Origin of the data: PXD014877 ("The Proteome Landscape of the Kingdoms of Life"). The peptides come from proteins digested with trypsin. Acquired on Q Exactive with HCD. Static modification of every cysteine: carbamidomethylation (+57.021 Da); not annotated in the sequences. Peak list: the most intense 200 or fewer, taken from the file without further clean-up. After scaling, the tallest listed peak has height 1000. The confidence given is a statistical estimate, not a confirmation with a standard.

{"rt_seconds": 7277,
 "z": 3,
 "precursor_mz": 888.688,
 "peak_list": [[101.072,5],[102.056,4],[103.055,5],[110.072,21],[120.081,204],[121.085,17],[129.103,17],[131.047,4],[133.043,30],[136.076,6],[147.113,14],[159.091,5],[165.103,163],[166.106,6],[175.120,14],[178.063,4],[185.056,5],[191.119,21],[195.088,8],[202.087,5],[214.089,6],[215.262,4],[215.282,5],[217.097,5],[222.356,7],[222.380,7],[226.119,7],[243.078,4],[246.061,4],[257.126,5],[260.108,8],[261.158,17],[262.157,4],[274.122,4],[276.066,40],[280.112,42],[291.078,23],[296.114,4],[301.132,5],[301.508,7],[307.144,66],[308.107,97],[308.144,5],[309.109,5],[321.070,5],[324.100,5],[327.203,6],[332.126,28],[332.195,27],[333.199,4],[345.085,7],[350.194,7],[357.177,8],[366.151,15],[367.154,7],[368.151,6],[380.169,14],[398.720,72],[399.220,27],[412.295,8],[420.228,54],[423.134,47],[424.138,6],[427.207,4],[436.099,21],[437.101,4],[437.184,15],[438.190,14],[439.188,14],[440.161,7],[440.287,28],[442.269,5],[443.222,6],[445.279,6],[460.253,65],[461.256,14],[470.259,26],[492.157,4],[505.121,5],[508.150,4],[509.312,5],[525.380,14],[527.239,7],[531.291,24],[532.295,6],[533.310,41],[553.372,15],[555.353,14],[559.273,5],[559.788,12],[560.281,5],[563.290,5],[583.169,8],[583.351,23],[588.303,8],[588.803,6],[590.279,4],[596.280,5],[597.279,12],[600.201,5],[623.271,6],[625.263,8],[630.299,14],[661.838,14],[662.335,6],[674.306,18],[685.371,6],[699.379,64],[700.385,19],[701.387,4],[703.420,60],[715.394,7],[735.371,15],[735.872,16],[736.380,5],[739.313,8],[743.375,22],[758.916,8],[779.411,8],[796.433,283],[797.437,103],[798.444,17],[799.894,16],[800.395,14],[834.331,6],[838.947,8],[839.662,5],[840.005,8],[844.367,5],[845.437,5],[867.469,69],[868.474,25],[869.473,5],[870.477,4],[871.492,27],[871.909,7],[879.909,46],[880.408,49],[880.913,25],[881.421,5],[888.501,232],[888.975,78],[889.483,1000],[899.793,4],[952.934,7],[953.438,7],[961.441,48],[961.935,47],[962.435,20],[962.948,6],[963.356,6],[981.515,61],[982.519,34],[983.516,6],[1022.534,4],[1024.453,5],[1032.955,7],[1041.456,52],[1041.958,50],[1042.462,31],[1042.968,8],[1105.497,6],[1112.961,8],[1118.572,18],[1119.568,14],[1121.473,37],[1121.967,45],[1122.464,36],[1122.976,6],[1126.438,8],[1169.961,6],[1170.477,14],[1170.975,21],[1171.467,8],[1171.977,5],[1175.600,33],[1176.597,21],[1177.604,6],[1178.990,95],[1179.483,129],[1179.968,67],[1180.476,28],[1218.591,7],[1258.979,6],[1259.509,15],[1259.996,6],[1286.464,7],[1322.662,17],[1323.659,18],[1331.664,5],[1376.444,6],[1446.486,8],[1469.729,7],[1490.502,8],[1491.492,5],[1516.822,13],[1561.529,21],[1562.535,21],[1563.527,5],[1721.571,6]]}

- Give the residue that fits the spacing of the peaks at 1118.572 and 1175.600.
  That is a gap of 57.028, so it matches glycine (G) (residue mass 57.021).

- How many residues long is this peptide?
  It has 22 residues.

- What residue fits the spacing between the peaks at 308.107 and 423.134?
  The separation is 115.027, consistent with aspartate (D) at residue mass 115.027.

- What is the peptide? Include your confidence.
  {"FCDCCYCEFFGHNAPPAAPTSR": "high, 99%"}

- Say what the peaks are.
  y1+ = 175.12, y2+ = 262.16, y4+ = 460.25, y5+ = 531.29, y7+ = 699.38, y7++ = 350.19, y8+ = 796.43, y8++ = 398.72, y9+ = 867.47, y10+ = 981.52, y11+ = 1118.57, y11++ = 559.79, y12+ = 1175.60, y12++ = 588.30, y13+ = 1322.66, y13++ = 661.84, y14+ = 1469.73, y14++ = 735.37, y15++ = 799.89, y16++ = 879.91, y17++ = 961.44, y18++ = 1041.46, y19++ = 1121.47, y20++ = 1178.99, b2+ = 308.11, b3+ = 423.13, b4+ = 583.17, y4-NH3+ = 443.22, y8-NH3+ = 779.41, y17-NH3++ = 952.93, y18-NH3++ = 1032.96, y19-NH3++ = 1112.96, y20-NH3++ = 1170.48, a2+ = 280.11, GH internal = 195.09, CD internal = 276.07, CC internal = 321.07, CY internal = 324.10, APTS internal = 357.18, GHNA internal = 380.17, CDC internal = 436.10, imm E = 102.06, imm H = 110.07, imm F = 120.08, imm C(cam) = 133.04, imm Y = 136.08, imm F 13C = 121.09, b2+ 13C = 309.11, y8++ 13C = 399.22, b3+ 13C = 424.14, CDC internal 13C = 437.10, y4+ 13C = 461.26, y5+ 13C = 532.30, y12++ 13C = 588.80, y13++ 13C = 662.34, y7+ 13C = 700.39, y7+ 13C2 = 701.39, y14++ 13C = 735.87, y14++ 13C2 = 736.38, y8+ 13C = 797.44, y8+ 13C2 = 798.44, y15++ 13C = 800.40, y9+ 13C = 868.47, y9+ 13C2 = 869.47, y9+ 13C3 = 870.48, y16++ 13C = 880.41, y16++ 13C2 = 880.91, y16++ 13C3 = 881.42, y17-NH3++ 13C = 953.44, y17++ 13C = 961.94, y17++ 13C2 = 962.44, y10+ 13C = 982.52, y10+ 13C2 = 983.52, y18++ 13C = 1041.96, y18++ 13C2 = 1042.46, y18++ 13C3 = 1042.97, y11+ 13C = 1119.57, y19++ 13C = 1121.97, y19++ 13C2 = 1122.46, y20-NH3++ 13C = 1170.98, y20-NH3++ 13C2 = 1171.47, y20-NH3++ 13C3 = 1171.98, y12+ 13C = 1176.60, y12+ 13C2 = 1177.60, y20++ 13C = 1179.48, y13+ 13C = 1323.66

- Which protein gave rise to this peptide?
  Protein FAM193B (FAM193B, Q96PV7, Homo sapiens), residues 412 to 433 (shared; other genes: 5).

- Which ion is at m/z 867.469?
  Identity of m/z 867.469: y9+ - the last 9 residues (APPAAPTSR), charge 1+.

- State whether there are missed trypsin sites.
  No site was missed.